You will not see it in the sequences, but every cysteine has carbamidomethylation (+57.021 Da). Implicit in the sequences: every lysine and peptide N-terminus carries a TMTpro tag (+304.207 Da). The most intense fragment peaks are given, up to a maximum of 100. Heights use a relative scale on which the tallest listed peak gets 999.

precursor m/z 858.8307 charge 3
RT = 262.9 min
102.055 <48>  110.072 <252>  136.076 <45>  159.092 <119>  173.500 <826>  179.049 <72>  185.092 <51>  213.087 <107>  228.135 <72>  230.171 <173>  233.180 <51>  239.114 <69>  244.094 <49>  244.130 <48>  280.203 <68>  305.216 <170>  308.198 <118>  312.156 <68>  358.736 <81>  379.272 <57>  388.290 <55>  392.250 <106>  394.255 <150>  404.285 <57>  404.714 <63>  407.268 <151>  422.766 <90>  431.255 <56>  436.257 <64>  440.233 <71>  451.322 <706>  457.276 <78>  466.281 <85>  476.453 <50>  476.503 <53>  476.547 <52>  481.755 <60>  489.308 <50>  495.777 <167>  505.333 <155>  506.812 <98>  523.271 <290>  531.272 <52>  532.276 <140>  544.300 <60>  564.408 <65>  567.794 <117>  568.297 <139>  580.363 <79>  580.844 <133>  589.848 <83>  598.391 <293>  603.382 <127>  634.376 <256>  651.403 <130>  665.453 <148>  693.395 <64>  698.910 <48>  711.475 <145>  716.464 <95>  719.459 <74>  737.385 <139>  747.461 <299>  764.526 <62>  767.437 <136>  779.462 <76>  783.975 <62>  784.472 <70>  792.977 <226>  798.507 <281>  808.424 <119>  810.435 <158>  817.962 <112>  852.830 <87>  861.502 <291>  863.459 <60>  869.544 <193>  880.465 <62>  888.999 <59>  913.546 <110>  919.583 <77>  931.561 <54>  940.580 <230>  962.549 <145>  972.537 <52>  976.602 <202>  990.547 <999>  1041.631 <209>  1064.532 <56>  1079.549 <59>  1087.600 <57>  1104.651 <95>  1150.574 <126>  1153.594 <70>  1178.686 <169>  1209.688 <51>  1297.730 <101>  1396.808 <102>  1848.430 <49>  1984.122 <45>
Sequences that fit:
1. SIELNEPPLVHTAASLFK (secure, 99%)
Mods: only the fixed ones | Molecular formula: C106[13C]14H194N24[15N]4O33 | Bonds covered: 16 of 17 | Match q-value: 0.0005 | Taxon: Mus musculus | Observed mass: 2573.470 Da
Labelled peaks: 102.055 -> imm E, 110.072 -> imm H, 228.135 -> internal LN, 239.114 -> internal HT, 244.094 -> internal NE, 244.130 -> internal TAA, 305.216 -> tag ion, 308.198 -> internal PPL, 392.250 -> b1, 407.268 -> internal PPLV, 451.322 -> y1, 505.333 -> b2, 580.844 -> y8-H2O++, 589.848 -> y8++, 598.391 -> y2, 634.376 -> b3, 711.475 -> y3, 747.461 -> b4, 767.437 -> b11++, 783.975 -> y12-H2O++, 784.472 -> y12-NH3++, 792.977 -> y12++, 798.507 -> y4, 817.962 -> b12++, 852.830 -> precursor-H2O+++, 861.502 -> b5, 869.544 -> y5, 888.999 -> b14++, 940.580 -> y6, 962.549 -> y15-NH3++, 972.537 -> b6-H2O, 990.547 -> b6, 1041.631 -> y7, 1087.600 -> b7, 1178.686 -> y8, 1297.730 -> b9, 1396.808 -> b10

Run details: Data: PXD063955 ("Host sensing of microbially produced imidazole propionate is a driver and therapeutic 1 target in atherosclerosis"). Sample origin: Mus musculus. Proteolysis: trypsin. MS instrument: Orbitrap Fusion | fragmentation: HCD.